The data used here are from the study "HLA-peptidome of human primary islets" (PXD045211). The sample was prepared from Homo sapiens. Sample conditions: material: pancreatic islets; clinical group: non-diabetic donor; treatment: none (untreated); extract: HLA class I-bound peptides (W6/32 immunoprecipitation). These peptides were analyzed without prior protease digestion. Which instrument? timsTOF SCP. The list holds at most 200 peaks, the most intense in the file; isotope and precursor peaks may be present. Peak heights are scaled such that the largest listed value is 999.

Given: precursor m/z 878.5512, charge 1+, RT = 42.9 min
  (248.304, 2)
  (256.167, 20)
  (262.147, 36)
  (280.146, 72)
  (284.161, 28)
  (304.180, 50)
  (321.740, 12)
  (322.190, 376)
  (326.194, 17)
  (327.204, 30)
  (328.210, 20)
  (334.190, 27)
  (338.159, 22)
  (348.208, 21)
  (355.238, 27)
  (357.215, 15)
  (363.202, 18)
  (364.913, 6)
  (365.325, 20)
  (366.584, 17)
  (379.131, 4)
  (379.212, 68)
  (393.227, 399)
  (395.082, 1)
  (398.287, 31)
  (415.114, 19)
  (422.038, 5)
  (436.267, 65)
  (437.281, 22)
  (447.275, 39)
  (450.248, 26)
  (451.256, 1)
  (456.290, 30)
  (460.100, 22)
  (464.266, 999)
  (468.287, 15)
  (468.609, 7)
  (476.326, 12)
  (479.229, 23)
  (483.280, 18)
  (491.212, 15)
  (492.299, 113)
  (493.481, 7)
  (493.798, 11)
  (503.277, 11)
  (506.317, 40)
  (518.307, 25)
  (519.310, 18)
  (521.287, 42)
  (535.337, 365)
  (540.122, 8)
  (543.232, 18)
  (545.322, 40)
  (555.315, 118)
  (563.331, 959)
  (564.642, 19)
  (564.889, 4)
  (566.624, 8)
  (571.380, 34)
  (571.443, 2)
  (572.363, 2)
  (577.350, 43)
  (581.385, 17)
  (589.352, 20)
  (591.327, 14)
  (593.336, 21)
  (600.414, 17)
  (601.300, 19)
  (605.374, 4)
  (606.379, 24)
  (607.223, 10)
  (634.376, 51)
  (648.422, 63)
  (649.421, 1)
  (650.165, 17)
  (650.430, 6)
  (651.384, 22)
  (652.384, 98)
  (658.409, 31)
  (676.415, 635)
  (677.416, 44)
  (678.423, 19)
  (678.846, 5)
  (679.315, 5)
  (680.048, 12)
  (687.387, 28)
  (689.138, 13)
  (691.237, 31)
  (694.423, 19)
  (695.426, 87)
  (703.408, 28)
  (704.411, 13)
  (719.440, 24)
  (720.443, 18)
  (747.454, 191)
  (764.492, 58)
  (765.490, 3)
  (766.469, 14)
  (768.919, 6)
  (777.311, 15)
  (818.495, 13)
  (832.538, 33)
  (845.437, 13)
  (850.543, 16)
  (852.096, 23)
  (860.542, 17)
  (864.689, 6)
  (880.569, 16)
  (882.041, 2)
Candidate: ALHAAVIAI
Chance of being right: 99%
PTMs: none
Mass error: +6.1 ppm
Share of listed intensity explained: 69%
Stretches of unproven order: A1-L2
Peak assignments: int HAA 280.146, b(3) 322.190, int AAVI 355.238, int HAAV 379.212, b(4) 393.227, a(5) 436.267, b(5) 464.266, a(6) 535.337, b(6)-H2O 545.322, b(6) 563.331, a(7) 648.422, a(7) iso1 649.421, b(7)-H2O 658.409, b(7) 676.415, b(7) iso1 677.416, b(7) iso2 678.423, y(7) 694.423, b(8) 747.454, prec-H2O 860.542